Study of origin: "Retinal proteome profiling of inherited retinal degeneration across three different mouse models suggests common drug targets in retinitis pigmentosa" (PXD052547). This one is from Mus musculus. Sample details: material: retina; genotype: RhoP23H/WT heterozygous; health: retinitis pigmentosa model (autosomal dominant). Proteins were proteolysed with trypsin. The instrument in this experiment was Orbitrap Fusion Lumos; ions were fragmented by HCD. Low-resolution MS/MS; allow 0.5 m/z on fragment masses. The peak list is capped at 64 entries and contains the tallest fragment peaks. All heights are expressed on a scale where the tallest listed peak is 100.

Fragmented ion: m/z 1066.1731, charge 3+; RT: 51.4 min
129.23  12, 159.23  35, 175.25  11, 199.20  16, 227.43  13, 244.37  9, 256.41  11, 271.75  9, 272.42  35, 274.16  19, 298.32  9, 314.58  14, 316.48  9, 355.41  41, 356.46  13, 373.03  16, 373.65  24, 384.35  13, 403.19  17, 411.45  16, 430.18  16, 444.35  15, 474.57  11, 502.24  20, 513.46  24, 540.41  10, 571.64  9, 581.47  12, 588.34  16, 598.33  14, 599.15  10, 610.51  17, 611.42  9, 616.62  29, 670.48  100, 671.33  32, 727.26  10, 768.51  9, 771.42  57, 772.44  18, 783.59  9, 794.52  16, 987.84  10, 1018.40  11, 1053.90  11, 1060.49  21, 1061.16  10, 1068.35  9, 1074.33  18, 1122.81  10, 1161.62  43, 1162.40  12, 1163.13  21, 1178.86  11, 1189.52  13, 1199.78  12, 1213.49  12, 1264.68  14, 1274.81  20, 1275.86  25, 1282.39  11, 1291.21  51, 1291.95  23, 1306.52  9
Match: VSWENPSPEKPSAPESAQLSSSETPEATPR selected as M+1 - toss-up, 45%; alternatively VSWENPSPEKPSAPESAQ[Deamidated]LSSSETPEATPR - long shot, 30%; alternatively something unlisted - long shot, 25%
The 1 Da shift has two readings: isotope or deamidation.
Marked peaks, taking the likeliest candidate: immonium W (159.23) | y1 (175.25) | y2 (272.42) | b3-H2O or y3-H2O (355.41) | y4 (444.35) | b4 (502.24) | y11^2 (581.47) | a5 (588.34) | b5-H2O (598.33) | y6 (670.48) | y6+i (671.33) | y7 (771.42) | y7+i (772.44) | b19^2 (1018.40) | y11 (1161.62) | b23^2 (1213.49) | y12 (1274.81)